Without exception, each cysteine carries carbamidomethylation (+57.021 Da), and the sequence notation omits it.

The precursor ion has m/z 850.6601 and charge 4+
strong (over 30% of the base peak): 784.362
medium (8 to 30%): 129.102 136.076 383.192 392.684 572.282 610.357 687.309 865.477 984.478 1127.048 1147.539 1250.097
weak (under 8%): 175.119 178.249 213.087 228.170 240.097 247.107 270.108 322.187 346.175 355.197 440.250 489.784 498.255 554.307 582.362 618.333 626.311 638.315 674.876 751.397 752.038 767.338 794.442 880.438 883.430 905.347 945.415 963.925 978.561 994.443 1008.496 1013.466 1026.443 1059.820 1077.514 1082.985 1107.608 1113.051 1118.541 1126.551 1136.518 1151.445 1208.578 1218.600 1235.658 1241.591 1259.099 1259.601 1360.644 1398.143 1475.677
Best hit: KVPDGLPSALEQLYM[Oxidation]EHN[Deamidated]NVYTVPDSYFR, probability 80%; else KVPDGLPSALEQLYM[Oxidation]EHNN[Deamidated]VYTVPDSYFR, probability 15%
The peaks do not settle the modification site.
Protein match: Fibromodulin (FMOD, Q06828) | Location: 237-265
Labelled peaks for the leading candidate:
imm(Y) 136.08
y1+ 175.12
int PD 213.09
b2+ 228.17
int PDG 270.11
y2+ 322.19
int GLPS 355.20
int PDGL 383.19
y6++ 392.68
b4+ 440.25
b10++ 489.78
int PSALE 498.26
b11++ 554.31
y4+ 572.28
a6+ 582.36
b6+ 610.36
b12++ 618.33
int PSALEQ 626.31
b13++ 674.88
y5+ 687.31
y6-NH3+ 767.34
y6+ 784.36
b8+ 794.44
b9+ 865.48
y7+ 883.43
b10+ 978.56
y8+ 984.48
y16-CH4SO++ 994.44
y16++ 1026.44
b19++ 1077.51
y17++ 1082.99
b11+ 1107.61
b20-NH3++ 1118.54
b20++ 1127.05
y9+ 1147.54
b21++ 1208.58
b12+ 1235.66
b22-H2O++ 1250.10
b22++ 1259.10
b22++ isotope 1259.60
y11+ 1360.64
y12+ 1475.68

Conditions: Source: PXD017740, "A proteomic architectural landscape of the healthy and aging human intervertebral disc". The analysed material came from Homo sapiens. Digestion: trypsin. Acquisition: HCD on Orbitrap Fusion Lumos.